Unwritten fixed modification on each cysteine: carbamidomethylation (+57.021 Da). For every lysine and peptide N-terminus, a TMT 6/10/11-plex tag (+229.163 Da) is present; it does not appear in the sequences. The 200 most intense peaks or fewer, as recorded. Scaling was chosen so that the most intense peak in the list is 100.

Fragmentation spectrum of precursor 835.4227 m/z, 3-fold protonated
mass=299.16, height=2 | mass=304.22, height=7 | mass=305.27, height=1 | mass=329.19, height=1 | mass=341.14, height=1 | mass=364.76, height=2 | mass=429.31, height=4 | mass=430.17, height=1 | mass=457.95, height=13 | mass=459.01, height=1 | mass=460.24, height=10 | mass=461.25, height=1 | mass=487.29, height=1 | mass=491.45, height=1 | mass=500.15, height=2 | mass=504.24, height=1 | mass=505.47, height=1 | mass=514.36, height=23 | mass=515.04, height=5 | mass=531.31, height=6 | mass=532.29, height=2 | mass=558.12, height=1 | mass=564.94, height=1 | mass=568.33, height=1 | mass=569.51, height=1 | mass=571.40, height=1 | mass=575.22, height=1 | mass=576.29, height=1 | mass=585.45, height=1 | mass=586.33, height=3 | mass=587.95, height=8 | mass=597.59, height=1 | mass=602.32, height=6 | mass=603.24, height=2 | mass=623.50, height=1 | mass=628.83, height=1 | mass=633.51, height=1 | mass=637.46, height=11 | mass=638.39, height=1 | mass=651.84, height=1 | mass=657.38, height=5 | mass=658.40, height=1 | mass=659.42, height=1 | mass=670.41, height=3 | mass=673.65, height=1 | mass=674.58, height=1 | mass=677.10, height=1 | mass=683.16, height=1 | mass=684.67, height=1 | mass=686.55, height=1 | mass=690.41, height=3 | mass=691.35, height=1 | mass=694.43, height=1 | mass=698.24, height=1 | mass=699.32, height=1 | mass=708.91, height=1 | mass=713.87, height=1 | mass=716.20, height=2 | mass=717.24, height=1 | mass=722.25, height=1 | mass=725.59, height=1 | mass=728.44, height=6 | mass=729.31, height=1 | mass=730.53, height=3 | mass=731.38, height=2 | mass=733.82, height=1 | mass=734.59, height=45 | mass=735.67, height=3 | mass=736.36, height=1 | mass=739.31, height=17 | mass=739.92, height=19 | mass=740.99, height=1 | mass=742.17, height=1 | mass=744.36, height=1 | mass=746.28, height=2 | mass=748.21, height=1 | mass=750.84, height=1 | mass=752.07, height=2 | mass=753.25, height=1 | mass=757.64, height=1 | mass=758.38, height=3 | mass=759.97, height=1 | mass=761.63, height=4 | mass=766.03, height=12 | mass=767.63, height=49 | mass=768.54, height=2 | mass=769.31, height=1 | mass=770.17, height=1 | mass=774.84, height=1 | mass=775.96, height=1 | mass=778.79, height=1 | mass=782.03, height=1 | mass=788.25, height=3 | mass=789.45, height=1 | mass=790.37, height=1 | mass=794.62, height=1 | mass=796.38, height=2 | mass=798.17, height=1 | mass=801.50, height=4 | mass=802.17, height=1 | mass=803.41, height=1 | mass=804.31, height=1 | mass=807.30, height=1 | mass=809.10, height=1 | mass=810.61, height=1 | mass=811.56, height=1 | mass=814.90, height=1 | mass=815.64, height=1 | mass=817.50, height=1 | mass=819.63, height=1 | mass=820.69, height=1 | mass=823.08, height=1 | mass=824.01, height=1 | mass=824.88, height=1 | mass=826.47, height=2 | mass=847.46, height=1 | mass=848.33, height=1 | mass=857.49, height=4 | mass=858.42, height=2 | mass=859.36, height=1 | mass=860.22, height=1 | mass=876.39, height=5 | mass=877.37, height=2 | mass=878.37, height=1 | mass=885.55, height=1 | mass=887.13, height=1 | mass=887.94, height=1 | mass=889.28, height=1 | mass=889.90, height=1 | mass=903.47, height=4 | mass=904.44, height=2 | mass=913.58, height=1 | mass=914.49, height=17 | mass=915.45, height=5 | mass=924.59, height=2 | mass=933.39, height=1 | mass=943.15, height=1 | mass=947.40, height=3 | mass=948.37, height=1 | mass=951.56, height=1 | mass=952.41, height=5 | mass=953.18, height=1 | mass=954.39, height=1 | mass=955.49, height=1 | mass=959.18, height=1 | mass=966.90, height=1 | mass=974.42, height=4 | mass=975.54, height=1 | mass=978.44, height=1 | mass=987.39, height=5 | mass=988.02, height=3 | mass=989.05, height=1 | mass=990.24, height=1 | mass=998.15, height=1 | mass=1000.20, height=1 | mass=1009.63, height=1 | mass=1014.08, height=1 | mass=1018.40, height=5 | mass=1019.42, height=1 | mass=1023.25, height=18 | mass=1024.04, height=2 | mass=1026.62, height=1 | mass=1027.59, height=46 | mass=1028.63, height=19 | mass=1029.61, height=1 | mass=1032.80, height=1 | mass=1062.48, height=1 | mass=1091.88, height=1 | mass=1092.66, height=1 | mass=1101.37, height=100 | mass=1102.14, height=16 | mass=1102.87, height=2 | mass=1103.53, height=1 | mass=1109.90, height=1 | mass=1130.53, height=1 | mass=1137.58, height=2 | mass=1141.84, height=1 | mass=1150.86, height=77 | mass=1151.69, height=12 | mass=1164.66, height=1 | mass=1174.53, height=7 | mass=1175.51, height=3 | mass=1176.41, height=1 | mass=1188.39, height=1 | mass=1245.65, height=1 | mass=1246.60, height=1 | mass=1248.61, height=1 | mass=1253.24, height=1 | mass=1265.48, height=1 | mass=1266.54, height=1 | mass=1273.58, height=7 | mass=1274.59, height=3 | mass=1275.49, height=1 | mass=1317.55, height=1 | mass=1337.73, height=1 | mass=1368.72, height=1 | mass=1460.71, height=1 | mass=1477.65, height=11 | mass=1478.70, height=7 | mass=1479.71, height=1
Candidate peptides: {"SLGVAAEGIPDQYADGEAARVW": "high"}
Modifications: only the fixed ones
Formula: C108[13C]4H171N28[15N]O36
Calculated monoisotopic mass: 2503.2546 Da
Matched intensity: 55%
Bonds covered: 14 of 21
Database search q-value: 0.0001
Source protein: Glycine N-methyltransferase (Gnmt, P13255)
Location: 10-31
Taxon: Rattus norvegicus
Residues the ladder does not order: S1-V4, P10-Y13, G16-E17
Assigned peaks: 304.22 y2, 460.24 y3, 531.31 y4, 602.32 y5, 788.25 y7, 903.47 y8, 974.42 y9, 1477.65 y13, 739.31 y13++, 796.38 y14++, 924.59 y17++, 586.33 b4, 657.38 b5, 728.44 b6, 857.49 b7, 914.49 b8, 457.95 b8++, 1027.59 b9, 766.03 b13++, 801.50 b14++, 987.39 b18++, 1023.25 b19++, 1101.37 b20++, 1150.86 b21++, 514.36 y4-NH3 or b9++, 461.25 y3 13C, 532.29 y4 13C, 603.24 y5 13C, 658.40 b5 13C, 729.31 b6 13C, 789.45 y7 13C, 858.42 b7 13C, 904.44 y8 13C, 975.54 y9 13C, 1028.63 b9 13C, 1478.70 y13 13C

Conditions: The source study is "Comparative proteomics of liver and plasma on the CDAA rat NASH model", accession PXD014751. Sample from Rattus norvegicus. Experimental condition: strain: Han Wistar (RjHan:WI); time: 12 weeks on diet; diet: CDAA and CSAA animals mixed in one TMT plex. Enzyme: trypsin. MS2 spectra: CID, acquired on Orbitrap Fusion Lumos. Fragment m/z values are accurate only to about 0.5.